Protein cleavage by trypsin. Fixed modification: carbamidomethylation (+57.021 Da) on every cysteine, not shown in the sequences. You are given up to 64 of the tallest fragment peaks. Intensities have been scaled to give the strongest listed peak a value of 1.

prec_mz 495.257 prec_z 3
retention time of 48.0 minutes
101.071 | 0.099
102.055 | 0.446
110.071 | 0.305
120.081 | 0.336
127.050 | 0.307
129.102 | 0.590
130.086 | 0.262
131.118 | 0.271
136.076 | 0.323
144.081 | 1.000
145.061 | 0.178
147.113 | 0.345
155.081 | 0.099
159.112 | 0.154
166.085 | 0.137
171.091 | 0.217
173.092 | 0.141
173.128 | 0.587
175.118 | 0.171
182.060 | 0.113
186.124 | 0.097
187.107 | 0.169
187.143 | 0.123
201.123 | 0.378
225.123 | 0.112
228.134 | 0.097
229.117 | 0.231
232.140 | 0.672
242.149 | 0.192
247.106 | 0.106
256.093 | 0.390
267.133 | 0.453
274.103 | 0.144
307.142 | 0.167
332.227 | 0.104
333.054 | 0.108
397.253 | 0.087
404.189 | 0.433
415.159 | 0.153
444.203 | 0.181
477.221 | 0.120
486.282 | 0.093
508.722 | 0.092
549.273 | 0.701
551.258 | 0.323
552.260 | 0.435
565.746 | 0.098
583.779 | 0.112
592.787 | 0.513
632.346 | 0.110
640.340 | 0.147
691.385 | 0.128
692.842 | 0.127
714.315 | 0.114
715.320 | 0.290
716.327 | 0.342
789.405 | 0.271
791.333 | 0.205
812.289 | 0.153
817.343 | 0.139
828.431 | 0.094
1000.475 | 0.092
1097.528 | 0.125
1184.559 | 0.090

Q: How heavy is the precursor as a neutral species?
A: With 1.00728 as the proton mass, (m/z − 1.00728) × 3 = 1482.749 Da.

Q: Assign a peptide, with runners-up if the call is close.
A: VSISPGDHVMEGKK
Probability: 0.99

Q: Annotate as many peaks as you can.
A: 102.055 (imm(E)), 110.071 (imm(H)), 129.102 (y1-H2O), 130.086 (y1-NH3), 147.113 (y1), 159.112 (a2), 187.107 (b2), 332.227 (y3), 549.273 (y10++), 583.779 (y11-H2O++), 592.787 (y11++), 691.385 (y6), 692.842 (y13++), 828.431 (y7), 1000.475 (y9), 1097.528 (y10), 1184.559 (y11)

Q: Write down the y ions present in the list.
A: y1, y3, y6, y7, y9, y10, y11 and y13.

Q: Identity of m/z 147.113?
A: m/z 147.113 = y1; the last residue (K), charge 1+.